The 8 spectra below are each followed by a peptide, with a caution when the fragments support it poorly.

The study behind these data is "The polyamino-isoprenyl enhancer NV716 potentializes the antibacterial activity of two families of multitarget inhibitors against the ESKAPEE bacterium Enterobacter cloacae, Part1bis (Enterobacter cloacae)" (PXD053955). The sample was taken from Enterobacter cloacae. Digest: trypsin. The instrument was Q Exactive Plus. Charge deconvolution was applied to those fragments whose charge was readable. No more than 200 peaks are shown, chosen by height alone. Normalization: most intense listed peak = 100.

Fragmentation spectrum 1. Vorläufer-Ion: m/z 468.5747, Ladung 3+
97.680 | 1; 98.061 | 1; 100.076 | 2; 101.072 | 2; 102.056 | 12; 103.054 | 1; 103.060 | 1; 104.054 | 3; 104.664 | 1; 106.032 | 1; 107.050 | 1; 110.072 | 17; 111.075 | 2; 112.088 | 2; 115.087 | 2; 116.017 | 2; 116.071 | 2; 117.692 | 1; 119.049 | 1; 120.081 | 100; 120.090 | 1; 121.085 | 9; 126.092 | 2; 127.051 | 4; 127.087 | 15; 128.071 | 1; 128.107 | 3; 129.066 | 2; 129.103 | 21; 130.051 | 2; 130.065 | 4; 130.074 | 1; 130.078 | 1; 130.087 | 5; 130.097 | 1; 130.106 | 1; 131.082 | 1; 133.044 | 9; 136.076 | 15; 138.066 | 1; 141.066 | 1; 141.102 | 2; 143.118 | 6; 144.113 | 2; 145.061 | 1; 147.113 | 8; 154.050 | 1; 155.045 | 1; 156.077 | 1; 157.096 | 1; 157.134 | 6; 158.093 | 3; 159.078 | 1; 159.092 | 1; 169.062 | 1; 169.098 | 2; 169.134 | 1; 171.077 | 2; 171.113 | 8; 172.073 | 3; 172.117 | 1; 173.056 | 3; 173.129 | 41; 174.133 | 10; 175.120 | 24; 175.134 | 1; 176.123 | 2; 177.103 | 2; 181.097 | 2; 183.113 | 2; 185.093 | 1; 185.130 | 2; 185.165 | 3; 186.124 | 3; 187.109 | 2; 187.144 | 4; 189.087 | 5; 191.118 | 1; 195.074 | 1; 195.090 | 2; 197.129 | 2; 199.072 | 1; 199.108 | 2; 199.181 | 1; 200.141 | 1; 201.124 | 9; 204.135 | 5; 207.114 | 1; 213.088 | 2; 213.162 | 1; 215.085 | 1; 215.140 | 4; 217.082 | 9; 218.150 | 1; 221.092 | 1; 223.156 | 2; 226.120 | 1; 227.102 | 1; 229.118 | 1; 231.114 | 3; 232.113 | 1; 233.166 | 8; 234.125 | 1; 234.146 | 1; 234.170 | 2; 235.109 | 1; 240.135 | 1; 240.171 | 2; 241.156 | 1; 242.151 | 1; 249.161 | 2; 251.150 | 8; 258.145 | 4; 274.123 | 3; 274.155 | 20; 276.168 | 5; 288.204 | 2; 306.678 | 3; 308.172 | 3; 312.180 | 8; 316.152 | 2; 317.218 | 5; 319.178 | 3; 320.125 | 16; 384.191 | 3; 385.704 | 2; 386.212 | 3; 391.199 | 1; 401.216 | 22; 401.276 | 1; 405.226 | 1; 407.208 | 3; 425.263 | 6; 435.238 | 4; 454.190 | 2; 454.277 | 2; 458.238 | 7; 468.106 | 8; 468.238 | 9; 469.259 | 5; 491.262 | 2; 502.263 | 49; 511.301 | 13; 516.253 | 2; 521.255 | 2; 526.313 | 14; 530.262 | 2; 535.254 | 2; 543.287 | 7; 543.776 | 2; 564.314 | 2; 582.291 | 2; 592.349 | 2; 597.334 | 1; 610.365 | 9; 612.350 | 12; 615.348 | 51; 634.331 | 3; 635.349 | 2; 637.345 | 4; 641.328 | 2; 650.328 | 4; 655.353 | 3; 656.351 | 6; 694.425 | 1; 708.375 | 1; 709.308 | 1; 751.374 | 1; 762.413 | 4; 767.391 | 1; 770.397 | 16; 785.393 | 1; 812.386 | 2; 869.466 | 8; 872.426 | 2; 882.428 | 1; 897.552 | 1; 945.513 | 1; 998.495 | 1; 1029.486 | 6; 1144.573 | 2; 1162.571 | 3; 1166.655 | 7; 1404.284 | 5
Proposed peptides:
1. K(carb)FSEVC(cam)VGHLGK - likely
Fragment assignments:
120.081	F immonium
129.103	y1-H2O
110.072	H immonium
770.397	y7
511.301	y5
102.056	E immonium
610.365	y6
133.044	C(cam) immonium
121.085	F immonium isotope
869.466	y8
147.113	y1
130.087	y1-NH3
204.135	y2
317.218	y3
435.238	y8++
634.331	b5
186.124	y2-H2O
308.172	internal-GHL
319.178	b2
535.254	b4
144.113	a1
111.075	H immonium isotope
454.190	internal-C(cam)VGH
454.277	y4
316.152	internal-SEV
187.109	y2-NH3
385.704	y7++
103.060	E immonium isotope

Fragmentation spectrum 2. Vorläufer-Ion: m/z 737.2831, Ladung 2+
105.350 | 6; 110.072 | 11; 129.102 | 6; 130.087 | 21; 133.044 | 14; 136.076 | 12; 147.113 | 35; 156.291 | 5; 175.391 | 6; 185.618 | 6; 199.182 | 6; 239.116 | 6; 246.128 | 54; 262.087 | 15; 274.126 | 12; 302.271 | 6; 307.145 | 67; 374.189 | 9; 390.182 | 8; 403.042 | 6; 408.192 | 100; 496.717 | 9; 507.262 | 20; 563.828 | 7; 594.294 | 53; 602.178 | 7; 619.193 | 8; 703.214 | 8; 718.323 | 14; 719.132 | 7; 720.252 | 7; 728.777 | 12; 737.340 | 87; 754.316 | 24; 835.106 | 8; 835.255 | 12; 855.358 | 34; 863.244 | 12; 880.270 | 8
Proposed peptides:
1. C(cam)IGC(triox)HTC(cam)SVTC(cam)K - very likely
Modified residues: carbamidomethylation on C1, trioxidation on C4, carbamidomethylation on C7 and carbamidomethylation on C11
Matched intensity: 70%
Fragment assignments:
408.192	y3
307.145	y2
246.128	a2
594.294	y5
147.113	y1
855.358	y7
754.316	y6
130.087	y1-NH3
507.262	y4
262.087	internal-TC(cam)
133.044	a1
728.777	precursor-NH3++
274.126	b2
110.072	H immonium
496.717	y8++
880.270	b7
390.182	y3-H2O
619.193	b5
720.252	b6
239.116	internal-HT
129.102	y1-H2O

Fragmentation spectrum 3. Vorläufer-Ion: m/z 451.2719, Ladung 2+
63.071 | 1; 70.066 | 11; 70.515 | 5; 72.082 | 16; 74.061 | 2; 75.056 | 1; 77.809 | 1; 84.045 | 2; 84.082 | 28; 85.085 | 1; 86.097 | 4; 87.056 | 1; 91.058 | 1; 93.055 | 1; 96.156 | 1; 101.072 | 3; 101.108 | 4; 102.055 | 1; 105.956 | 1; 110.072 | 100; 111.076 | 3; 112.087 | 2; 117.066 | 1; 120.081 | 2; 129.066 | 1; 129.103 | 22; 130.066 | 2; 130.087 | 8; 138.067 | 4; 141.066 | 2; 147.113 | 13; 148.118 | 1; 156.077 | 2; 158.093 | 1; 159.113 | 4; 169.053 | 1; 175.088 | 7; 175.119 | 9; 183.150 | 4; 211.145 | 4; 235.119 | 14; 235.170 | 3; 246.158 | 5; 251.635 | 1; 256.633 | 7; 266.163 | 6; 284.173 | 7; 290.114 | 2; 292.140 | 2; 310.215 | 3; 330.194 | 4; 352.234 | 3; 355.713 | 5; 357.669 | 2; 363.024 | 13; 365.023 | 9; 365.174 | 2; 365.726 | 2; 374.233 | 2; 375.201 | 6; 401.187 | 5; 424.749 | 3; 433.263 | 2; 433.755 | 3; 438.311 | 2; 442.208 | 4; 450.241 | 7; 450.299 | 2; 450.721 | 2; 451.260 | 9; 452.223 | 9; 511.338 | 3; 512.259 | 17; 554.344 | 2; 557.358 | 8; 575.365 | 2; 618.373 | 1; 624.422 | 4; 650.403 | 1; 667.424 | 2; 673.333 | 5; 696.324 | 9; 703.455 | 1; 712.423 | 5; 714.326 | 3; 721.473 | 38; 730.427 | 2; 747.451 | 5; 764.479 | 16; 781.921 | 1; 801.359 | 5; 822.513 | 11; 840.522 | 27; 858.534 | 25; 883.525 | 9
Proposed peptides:
1. HPLVK(carb)HK - very likely
Modified residues: carbamylation on K5
Matched intensity: 44%
Protein: Uracil phosphoribosyltransferase (upp, A0A7H8UEF9)
Organism: Enterobacter cloacae
Fragment assignments:
110.072	H immonium
84.082	K-NH3 immonium
129.103	y1-H2O
72.082	V immonium
764.479	y6
235.119	b2
147.113	y1
70.066	P immonium
130.087	y1-NH3
284.173	y2
266.163	y2-H2O
747.451	y6-NH3
86.097	L/I immonium
101.108	K immonium
330.194	b3-H2O
310.215	internal-PLV
111.076	H immonium isotope
374.233	y6-NH3++
667.424	y5
554.344	y4
650.403	y5-NH3
618.373	b5
85.085	K-NH3 immonium isotope
148.118	y1 isotope

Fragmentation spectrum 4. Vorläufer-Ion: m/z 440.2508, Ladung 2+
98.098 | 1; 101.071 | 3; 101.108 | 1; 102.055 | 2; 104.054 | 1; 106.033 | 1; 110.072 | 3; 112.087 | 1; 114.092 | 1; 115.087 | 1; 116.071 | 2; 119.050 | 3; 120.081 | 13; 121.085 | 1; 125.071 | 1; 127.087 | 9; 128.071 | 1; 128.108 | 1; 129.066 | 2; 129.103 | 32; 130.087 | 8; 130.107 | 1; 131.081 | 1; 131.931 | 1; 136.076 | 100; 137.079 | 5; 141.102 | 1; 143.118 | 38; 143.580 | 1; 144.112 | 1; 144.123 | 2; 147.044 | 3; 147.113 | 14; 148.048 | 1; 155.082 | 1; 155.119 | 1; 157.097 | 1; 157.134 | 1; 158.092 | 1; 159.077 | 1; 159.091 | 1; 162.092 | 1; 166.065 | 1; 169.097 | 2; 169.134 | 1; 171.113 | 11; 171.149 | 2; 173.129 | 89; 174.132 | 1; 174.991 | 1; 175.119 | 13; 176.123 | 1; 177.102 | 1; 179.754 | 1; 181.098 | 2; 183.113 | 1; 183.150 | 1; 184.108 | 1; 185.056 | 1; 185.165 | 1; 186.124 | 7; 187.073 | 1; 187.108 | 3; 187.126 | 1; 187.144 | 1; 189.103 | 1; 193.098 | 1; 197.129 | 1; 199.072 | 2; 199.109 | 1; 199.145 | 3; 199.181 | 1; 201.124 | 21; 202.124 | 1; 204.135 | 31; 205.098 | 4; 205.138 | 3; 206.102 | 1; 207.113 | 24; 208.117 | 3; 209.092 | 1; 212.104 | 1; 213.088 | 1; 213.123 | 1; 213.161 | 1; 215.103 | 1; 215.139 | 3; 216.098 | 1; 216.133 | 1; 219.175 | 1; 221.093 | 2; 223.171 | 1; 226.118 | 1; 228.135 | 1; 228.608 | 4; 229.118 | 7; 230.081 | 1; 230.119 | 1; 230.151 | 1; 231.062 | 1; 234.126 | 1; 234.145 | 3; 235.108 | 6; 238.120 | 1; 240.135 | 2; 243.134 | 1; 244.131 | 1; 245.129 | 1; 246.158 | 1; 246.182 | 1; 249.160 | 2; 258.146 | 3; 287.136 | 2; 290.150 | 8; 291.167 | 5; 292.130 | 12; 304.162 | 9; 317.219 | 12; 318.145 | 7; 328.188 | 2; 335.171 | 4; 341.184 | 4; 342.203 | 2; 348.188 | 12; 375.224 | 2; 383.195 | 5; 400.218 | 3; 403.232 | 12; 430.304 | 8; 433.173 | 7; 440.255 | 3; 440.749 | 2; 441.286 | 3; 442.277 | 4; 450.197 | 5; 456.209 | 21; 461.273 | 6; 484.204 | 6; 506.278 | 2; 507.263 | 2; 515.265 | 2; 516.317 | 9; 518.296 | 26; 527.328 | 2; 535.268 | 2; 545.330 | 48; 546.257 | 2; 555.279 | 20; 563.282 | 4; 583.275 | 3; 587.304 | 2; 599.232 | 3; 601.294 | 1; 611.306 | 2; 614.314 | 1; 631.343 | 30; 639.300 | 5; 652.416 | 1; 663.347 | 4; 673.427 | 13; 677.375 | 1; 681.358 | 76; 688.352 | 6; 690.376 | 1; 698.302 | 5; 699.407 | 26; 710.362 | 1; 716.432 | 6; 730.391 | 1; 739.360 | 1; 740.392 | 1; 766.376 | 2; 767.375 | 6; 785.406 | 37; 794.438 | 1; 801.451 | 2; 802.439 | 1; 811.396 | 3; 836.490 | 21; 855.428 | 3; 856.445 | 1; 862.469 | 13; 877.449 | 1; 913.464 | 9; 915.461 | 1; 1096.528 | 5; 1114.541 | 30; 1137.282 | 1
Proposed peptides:
1. YK(carb)DLIGK - very likely
Modified residues: carbamylation on K2
Matched intensity: 30%
Fragment assignments:
136.076	Y immonium
545.330	y5
129.103	y1-H2O
204.135	y2
699.407	y6-NH3
147.113	y1
317.219	y3
430.304	y4
130.087	y1-NH3
186.124	y2-H2O
318.145	b2-NH3
433.173	b3-NH3
716.432	y6
137.079	Y immonium isotope
450.197	b3
335.171	b2
563.282	b4
187.108	y2-NH3
400.218	internal-K(carb)DL
205.138	y2 isotope
342.203	internal-DLI
546.257	b4-NH3
101.108	K immonium
130.107	y1-H2O isotope
187.126	y2-H2O isotope

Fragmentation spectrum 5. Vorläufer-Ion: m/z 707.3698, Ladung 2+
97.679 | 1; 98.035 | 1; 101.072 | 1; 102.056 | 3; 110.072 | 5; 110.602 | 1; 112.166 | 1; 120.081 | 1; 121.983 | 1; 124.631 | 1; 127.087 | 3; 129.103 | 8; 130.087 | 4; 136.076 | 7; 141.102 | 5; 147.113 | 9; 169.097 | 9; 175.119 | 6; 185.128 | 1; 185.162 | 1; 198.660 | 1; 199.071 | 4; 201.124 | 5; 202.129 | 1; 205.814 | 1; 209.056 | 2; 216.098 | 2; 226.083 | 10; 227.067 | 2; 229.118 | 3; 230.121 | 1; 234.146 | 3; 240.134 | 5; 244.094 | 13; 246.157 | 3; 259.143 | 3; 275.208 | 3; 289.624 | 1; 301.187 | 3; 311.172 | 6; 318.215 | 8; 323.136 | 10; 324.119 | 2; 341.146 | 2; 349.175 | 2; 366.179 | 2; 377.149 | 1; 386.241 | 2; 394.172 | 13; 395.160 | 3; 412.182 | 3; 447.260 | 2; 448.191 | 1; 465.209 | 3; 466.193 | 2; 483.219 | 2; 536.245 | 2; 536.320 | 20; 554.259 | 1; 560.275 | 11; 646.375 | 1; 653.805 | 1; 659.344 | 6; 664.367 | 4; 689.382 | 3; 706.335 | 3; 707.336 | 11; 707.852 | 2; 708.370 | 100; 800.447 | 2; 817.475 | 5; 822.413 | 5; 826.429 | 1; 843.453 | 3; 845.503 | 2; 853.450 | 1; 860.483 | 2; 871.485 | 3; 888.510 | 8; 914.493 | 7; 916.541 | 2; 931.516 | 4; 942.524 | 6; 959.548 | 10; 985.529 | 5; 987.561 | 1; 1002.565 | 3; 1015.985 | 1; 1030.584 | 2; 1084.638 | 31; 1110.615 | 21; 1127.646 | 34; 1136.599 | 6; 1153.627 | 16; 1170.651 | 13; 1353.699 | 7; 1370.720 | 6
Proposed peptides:
1. DQPNLNEATIK(carb)K - toss-up
Fragment assignments:
1153.627	y10-NH3
1170.651	y10
244.094	b2
959.548	y8
323.136	b3-H2O
226.083	b2-H2O
147.113	y1
129.103	y1-H2O
318.215	y2
942.524	y8-NH3
130.087	y1-NH3
102.056	E immonium
301.187	y2-NH3
216.098	a2
386.241	internal-TIK(carb)
227.067	b2-NH3
324.119	b3-NH3
341.146	b3
101.072	Q immonium

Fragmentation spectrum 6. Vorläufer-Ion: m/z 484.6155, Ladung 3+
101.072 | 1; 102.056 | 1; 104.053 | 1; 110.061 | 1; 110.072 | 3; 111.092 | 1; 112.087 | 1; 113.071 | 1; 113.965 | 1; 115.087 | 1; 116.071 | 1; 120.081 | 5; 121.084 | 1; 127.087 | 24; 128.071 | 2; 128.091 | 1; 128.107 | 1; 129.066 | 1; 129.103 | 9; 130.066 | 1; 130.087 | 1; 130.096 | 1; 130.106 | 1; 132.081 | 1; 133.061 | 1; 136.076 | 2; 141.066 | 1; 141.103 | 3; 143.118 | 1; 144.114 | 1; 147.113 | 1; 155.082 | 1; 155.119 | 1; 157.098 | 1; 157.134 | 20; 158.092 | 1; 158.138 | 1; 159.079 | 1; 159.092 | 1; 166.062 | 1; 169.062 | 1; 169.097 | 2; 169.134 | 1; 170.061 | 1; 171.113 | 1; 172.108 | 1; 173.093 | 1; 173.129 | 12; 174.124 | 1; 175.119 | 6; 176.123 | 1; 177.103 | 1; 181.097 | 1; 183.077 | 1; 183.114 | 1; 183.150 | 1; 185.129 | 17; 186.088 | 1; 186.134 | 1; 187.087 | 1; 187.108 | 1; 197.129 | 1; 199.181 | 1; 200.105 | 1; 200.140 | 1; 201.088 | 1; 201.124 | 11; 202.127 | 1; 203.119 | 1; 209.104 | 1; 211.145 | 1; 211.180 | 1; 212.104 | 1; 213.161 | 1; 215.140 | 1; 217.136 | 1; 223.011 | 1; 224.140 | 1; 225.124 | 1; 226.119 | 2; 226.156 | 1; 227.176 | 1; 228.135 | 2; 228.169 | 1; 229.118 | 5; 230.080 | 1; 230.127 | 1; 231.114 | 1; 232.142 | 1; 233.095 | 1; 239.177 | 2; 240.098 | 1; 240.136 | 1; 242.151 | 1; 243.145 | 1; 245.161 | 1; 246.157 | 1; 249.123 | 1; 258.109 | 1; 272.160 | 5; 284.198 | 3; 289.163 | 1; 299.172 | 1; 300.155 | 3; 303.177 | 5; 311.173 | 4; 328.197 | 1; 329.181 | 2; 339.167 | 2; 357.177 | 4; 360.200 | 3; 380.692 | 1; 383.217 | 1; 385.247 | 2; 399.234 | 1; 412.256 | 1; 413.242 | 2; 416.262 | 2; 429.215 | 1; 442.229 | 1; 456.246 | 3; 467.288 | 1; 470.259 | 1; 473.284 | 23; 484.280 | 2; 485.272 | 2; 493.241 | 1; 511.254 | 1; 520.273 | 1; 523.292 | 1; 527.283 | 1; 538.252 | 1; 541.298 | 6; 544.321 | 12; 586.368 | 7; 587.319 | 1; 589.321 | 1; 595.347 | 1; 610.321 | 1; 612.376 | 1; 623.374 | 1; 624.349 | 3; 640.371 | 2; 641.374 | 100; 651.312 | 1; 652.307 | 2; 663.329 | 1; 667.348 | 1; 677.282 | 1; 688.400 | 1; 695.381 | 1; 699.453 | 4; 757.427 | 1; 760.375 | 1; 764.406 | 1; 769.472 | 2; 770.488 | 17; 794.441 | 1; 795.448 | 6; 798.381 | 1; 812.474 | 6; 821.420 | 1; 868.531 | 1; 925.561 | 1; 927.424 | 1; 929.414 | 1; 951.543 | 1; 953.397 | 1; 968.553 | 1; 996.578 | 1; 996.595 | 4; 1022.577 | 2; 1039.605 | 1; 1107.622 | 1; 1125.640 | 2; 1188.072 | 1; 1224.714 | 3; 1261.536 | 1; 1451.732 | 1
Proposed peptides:
1. ALVEAGVK(carb)PAGLGAR - very likely
Modified residues: carbamylation on K8
Matched intensity: 63%
Fragment assignments:
641.374	y7
473.284	y5
157.134	a2
185.129	b2
544.321	y6
201.124	internal-VE-CO
129.103	internal-GV-CO
795.448	y8-NH3
541.298	b6
175.119	y1
812.474	y8
303.177	y3
229.118	internal-VE
357.177	internal-VEAG
284.198	b3
624.349	y7-NH3
141.103	internal-PA-CO
300.155	internal-VEA
385.247	a4
169.097	internal-PA
228.135	internal-AGV
413.242	b4
640.371	b7
416.262	y4
226.119	internal-PAG
1022.577	y11-NH3
158.138	a2 isotope
158.092	y1-NH3
951.543	y10-NH3
186.134	b2 isotope
102.056	E immonium
258.109	internal-EAG
299.172	internal-AGLG
612.376	a7
183.077	internal-EA-H2O
328.197	internal-GVK(carb)
523.292	b6-H2O
101.072	internal-AG-CO
157.098	internal-GV
246.157	y2
399.234	y4-NH3
143.118	internal-GL-CO
201.088	internal-EA
171.113	internal-GL
213.161	internal-LV
173.093	internal-EA-CO
202.127	internal-VE-CO isotope
794.441	b8-NH3
112.087	R-NH3 immonium
129.066	internal-AG
1039.605	y11
240.098	internal-EAG-H2O
242.151	internal-AGL
176.123	y1 isotope

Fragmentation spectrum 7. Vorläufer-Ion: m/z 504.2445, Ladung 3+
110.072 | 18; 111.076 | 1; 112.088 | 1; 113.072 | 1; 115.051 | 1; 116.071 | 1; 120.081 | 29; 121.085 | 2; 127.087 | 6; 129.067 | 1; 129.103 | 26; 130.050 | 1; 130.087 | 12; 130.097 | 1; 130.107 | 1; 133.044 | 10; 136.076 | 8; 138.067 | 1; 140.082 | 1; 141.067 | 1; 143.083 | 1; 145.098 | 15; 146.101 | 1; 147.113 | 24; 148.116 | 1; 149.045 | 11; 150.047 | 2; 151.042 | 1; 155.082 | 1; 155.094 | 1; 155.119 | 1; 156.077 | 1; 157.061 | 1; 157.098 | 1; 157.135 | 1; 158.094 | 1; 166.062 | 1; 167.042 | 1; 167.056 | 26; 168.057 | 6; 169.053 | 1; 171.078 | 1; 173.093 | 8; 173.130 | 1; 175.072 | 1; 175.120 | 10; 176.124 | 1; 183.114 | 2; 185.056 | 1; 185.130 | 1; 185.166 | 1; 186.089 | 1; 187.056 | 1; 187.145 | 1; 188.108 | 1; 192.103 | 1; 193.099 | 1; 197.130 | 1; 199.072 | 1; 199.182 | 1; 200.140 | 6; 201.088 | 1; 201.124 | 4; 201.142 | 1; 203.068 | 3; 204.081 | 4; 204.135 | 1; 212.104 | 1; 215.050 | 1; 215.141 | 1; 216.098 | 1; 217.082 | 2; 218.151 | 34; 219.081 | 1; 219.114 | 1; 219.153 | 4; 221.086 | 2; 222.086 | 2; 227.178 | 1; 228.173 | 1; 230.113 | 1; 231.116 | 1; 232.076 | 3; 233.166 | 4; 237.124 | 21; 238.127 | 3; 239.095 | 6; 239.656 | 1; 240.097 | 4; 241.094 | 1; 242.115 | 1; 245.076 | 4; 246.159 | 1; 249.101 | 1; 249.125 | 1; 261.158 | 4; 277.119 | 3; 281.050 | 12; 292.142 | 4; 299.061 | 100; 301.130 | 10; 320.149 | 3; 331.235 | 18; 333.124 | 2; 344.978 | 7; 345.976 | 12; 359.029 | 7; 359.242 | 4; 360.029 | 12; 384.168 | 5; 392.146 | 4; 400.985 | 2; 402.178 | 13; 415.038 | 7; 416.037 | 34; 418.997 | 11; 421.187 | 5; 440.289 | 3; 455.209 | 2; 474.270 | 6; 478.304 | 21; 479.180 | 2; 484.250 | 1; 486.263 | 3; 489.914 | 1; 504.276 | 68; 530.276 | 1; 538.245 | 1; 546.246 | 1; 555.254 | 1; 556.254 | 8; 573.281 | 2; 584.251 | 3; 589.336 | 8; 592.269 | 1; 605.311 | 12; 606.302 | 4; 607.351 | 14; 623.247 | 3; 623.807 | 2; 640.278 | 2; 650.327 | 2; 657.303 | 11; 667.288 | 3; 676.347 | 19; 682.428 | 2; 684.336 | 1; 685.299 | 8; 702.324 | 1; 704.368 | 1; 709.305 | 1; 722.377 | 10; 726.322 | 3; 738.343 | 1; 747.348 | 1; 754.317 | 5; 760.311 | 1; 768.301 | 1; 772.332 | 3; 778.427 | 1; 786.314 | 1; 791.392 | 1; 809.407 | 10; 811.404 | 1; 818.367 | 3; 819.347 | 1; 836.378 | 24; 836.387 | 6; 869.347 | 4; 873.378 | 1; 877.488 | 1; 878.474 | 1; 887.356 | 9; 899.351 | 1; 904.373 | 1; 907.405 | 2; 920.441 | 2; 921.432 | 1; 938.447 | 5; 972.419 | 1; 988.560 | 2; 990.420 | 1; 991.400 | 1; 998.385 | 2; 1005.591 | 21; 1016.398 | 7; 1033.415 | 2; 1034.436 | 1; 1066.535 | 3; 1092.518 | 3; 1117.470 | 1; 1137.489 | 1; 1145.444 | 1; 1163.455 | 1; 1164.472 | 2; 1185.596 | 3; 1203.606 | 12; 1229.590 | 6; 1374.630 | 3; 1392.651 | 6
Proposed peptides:
1. TYHK(carb)ESDEFIAK - very likely
Modified residues: carbamylation on K4
Matched intensity: 35%
Protein: Triosephosphate isomerase (tpiA, Q9Z6B9)
Organism: Enterobacter cloacae
Fragment assignments:
218.151	y2
120.081	F immonium
129.103	y1-H2O
147.113	y1
478.304	y4
237.124	a2
110.072	H immonium
331.235	y3
607.351	y5
402.178	b3
130.087	y1-NH3
809.407	y7
722.377	y6
887.356	b7-NH3
685.299	b5-NH3
136.076	Y immonium
556.254	b4-NH3
589.336	y5-H2O
1016.398	b8-NH3
1229.590	y10-NH3
1392.651	y11-NH3
200.140	y2-H2O
938.447	y8
384.168	b3-H2O
392.146	internal-DEF
219.153	y2 isotope
201.124	y2-NH3
1092.518	y9-NH3
772.332	b6-NH3
238.127	a2 isotope
623.807	y10++
573.281	b4
121.085	F immonium isotope
479.180	internal-SDEF
920.441	y8-H2O
702.324	b5
239.656	y4++
791.392	y7-H2O
704.368	y6-H2O
111.076	H immonium isotope
148.116	y1 isotope
201.142	y2-H2O isotope

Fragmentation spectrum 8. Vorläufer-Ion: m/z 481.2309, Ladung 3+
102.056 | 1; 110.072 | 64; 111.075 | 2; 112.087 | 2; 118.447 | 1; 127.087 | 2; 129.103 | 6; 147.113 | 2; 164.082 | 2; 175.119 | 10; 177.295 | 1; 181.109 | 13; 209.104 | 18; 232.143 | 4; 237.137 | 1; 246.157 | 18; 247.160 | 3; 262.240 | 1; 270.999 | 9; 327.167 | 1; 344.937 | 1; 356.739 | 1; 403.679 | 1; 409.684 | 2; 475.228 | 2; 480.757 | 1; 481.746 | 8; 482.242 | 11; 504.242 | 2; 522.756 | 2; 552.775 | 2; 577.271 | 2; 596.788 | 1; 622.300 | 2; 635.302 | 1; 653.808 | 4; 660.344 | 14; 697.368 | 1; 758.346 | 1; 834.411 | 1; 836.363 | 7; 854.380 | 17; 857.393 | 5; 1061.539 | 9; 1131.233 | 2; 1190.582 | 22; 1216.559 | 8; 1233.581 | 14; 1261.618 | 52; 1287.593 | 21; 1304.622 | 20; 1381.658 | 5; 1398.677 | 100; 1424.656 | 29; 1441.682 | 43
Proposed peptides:
1. HAESK(carb)ADREEAR - likely
Fragment assignments:
110.072	H immonium
1441.682	precursor
1287.593	y11-NH3
1304.622	y11
246.157	y2
209.104	b2
1233.581	y10
660.344	y5
181.109	a2
175.119	y1
1216.559	y10-NH3
247.160	y2 isotope
504.242	y4
111.075	H immonium isotope
112.087	R-NH3 immonium
552.775	y9++
475.228	precursor-H2O+++
102.056	E immonium
758.346	y6-NH3